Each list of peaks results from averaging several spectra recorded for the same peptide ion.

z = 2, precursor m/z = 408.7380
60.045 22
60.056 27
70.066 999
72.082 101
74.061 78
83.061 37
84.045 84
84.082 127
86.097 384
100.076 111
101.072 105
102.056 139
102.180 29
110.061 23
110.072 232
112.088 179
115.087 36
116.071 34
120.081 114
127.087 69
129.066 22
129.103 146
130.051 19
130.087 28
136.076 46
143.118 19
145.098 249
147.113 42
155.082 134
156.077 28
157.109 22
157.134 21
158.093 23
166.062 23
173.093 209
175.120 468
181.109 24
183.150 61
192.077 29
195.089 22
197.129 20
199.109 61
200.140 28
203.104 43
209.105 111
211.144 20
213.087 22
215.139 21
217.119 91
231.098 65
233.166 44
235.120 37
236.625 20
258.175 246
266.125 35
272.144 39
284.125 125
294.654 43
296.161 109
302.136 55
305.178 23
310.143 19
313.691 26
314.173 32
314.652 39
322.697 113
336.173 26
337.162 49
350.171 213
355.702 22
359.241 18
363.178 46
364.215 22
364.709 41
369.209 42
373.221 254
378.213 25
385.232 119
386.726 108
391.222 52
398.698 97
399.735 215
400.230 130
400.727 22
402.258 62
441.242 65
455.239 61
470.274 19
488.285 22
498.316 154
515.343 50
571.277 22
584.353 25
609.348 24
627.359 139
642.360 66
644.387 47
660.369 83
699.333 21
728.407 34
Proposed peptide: ATEALRR, 90%
PTMs: none; Theoretical neutral mass: 815.4613 Da; Intensity explained: 46%; Order not shown by the fragments: A4-R6
Fragment annotation: 74.06: immonium T; 84.05: immonium E-H2O; 86.10: immonium L/I; 102.06: immonium E; 112.09: immonium R-NH3; 145.10: a2; 155.08: b2-H2O; 157.11: y1-H2O; 158.09: y1-NH3; 173.09: b2; 175.12: y1; 258.18: y4²⁺; 284.13: b3-H2O; 296.16: EAL-H2O internal; 302.14: b3; 313.69: y5-H2O²⁺; 314.17: EAL internal; 322.70: y5²⁺; 364.22: y6-H2O²⁺; 364.71: y6-NH3²⁺; 373.22: y6²⁺; 399.74: prec-H2O²⁺; 400.23: prec-NH3²⁺; 400.73: prec-NH3²⁺ isotope; 470.27: EALR internal; 498.32: y4-NH3; 515.34: y4; 627.36: y5-NH3; 642.36: b6; 644.39: y5; 728.41: y6-NH3

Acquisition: The sample comes from Escherichia coli. How were the ions fragmented? By HCD.